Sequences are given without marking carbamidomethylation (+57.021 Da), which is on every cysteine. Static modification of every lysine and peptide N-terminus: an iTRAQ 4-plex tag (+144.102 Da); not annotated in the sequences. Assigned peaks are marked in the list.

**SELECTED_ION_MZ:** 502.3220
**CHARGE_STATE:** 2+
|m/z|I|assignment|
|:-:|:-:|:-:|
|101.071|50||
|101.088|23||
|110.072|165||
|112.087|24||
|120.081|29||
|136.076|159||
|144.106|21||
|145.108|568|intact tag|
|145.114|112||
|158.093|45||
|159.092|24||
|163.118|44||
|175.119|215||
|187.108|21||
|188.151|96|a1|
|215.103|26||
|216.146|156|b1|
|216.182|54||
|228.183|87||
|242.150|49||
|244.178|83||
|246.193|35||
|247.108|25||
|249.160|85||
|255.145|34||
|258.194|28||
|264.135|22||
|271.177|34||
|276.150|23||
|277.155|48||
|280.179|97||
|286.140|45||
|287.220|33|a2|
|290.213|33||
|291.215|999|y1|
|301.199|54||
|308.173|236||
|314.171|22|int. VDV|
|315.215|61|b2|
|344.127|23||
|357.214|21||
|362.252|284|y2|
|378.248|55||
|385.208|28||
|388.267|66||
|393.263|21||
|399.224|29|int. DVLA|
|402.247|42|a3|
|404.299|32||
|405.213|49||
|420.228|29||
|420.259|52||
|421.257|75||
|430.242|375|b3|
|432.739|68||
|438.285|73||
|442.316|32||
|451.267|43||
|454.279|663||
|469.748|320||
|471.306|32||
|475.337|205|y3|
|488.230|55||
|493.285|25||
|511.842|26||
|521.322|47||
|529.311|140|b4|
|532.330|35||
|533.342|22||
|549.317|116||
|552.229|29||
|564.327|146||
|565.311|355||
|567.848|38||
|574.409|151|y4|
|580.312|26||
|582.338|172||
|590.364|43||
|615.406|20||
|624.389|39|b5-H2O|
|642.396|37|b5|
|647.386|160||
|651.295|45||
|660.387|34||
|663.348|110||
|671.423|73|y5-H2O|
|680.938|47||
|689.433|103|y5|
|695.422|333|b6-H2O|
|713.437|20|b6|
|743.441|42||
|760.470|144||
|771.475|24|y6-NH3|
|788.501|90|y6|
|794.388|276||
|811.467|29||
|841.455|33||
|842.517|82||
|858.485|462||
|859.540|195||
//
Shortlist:
1) AVDVLAK | secure, 98%
Modifications: only the fixed ones
Calculated mass: 1002.6317 Da
Matched intensity: 37%
Backbone bonds with an ion: 6 of 6
From protein: Monofunctional C1-tetrahydrofolate synthase, mitochondrial (Mthfd1l, Q3V3R1)
Species: Mus musculus
Observed mass: 1002.629 Da

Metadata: Origin (species): Mus musculus. Conditions of this sample: material: sperm; itraq mix: Cmtm4 knockout and wild type. Proteins were subjected to digestion with trypsin. Spectrometer: Q Exactive.